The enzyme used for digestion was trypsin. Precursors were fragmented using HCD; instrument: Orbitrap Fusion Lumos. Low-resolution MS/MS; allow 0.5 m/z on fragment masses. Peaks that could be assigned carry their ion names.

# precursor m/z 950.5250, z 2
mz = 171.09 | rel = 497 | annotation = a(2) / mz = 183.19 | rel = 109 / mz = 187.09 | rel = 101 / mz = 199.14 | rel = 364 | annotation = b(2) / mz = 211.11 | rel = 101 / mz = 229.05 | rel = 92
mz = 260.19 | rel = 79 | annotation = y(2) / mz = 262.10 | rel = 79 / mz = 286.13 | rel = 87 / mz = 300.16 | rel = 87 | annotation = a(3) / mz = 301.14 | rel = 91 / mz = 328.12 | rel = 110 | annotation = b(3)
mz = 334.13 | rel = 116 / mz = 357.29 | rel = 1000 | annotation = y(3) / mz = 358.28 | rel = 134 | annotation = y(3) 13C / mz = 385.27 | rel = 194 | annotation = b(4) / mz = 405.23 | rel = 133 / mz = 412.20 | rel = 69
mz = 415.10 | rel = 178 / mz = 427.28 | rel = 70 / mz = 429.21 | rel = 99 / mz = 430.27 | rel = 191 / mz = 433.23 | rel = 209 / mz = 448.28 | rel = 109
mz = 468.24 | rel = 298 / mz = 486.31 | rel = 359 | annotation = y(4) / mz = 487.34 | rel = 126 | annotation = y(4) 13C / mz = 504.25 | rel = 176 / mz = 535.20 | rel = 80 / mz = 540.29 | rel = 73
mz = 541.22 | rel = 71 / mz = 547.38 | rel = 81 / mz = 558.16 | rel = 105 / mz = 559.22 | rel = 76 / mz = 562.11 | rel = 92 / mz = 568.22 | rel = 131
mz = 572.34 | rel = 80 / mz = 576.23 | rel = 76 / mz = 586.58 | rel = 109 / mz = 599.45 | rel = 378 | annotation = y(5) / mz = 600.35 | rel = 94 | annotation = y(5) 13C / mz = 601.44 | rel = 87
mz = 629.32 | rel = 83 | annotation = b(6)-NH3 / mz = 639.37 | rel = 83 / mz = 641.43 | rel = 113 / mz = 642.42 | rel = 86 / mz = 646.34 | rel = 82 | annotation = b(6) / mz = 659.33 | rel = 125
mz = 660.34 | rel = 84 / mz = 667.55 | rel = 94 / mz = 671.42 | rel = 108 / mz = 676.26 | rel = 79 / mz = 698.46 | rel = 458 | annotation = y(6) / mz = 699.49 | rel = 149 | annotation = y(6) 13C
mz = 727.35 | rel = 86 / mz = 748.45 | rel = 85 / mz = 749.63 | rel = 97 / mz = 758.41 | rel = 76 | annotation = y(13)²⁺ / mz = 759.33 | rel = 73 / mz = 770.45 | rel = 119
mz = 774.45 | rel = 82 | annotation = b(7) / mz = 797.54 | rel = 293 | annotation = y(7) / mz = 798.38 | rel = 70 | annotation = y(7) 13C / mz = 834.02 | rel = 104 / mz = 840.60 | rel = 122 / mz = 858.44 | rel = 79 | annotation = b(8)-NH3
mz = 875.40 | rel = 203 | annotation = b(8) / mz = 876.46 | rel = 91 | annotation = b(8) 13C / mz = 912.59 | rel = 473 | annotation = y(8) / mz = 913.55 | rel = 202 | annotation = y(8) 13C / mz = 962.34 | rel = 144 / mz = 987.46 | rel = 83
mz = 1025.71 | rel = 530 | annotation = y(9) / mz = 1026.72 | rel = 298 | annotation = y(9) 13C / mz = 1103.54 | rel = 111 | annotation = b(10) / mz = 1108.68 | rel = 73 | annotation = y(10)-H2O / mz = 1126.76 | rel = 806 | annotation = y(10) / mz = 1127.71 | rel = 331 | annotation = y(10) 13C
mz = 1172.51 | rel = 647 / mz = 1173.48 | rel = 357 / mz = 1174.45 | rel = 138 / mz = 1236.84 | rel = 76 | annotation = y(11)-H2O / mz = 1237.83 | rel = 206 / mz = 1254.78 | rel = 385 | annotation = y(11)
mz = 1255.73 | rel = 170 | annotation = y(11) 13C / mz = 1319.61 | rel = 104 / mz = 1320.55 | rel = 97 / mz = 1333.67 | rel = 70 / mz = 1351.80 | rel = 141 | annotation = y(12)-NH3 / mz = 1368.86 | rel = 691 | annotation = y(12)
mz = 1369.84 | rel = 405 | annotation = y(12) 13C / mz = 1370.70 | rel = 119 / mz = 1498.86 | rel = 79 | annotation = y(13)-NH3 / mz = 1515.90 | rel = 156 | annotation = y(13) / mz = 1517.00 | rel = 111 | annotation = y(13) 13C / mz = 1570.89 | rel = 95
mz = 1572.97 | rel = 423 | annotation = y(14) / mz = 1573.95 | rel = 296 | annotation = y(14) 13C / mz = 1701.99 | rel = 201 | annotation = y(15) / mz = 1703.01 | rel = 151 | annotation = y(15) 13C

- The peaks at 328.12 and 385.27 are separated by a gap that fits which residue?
  gap=57.15; residue=glycine (G); residue mass=57.02

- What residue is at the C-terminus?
  That is lysine (K).

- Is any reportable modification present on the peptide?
  No, nothing to report.

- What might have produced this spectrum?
  VVEGFNQTLDVVIEPIK, probability 0.99

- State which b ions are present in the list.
  b2, b3, b4, b6, b7, b8 and b10.

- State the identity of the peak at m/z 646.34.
  The peak at m/z 646.34 is b(6): the first 6 residues (VVEGFN), charge 1+.

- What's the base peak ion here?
  The peak at m/z 357.29 is y(3): the last 3 residues (PIK), charge 1+.